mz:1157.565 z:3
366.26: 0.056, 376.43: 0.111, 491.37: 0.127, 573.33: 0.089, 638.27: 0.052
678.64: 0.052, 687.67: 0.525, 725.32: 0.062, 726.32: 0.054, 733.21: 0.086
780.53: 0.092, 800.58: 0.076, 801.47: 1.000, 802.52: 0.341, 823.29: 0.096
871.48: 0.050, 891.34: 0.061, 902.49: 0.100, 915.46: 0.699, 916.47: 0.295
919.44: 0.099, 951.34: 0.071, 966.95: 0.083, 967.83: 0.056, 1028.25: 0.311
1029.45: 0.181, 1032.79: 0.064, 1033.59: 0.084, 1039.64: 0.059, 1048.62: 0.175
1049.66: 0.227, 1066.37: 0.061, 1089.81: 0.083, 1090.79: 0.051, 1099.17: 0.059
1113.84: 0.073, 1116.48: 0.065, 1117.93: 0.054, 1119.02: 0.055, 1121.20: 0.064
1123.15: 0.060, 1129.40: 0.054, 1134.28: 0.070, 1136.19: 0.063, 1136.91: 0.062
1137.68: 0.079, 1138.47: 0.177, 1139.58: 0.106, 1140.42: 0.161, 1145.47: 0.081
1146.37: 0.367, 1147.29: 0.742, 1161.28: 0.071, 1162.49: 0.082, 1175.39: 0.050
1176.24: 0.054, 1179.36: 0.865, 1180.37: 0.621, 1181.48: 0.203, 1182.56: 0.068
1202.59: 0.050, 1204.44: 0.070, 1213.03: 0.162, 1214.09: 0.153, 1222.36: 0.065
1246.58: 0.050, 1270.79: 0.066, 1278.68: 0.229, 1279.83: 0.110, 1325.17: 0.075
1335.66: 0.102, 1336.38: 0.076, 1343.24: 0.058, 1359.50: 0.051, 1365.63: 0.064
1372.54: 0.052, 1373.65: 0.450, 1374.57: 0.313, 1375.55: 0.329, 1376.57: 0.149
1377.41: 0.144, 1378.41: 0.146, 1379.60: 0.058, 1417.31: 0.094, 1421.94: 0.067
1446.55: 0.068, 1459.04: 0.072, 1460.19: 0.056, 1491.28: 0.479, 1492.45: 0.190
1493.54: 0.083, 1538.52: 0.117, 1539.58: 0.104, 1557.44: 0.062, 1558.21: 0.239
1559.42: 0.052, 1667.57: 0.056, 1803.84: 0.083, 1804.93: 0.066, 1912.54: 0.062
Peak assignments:
mz,ion
491.37,y2
801.47,y5
915.46,y6
1028.25,y7
1175.39,y8
1373.65,y10
687.67,y10 2+
780.53,y11 2+
1803.84,y13
902.49,y13 2+
966.95,y14 2+
1048.62,y15 2+
1146.37,y17 2+
1325.17,y20 2+
1417.31,y22 2+
1558.21,y25 2+
638.27,b6
725.32,b7
951.34,b9
1066.37,b10
1179.36,b11
1375.55,b13
1538.52,b14
1667.57,b15
1049.66,b18 2+
1278.68,b22 2+
1335.66,b23 2+
573.33,y3-NH3
1162.49,b11-NH3
1213.03,b21-H2O 2+
802.52,y5 isotope
916.47,y6 isotope
1180.37,b11 isotope
1374.57,y10 isotope
1376.57,b13 isotope
1539.58,b14 isotope
1804.93,y13 isotope
Leading candidate: EVQPPSSPEDIPVYEEDWPTFLNPNVDK[+229.1629]
Assignment confidence: 99%
Molecular formula: C155[13C]4H233N34[15N]O52; Monoisotopic mass: 3469.6768 Da; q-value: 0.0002

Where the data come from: Source species: Mus musculus. Enzyme: trypsin. Spectra were acquired by CID fragmentation; the instrument was Orbitrap Fusion. Fragment masses are of low resolution, good to about 0.5 m/z.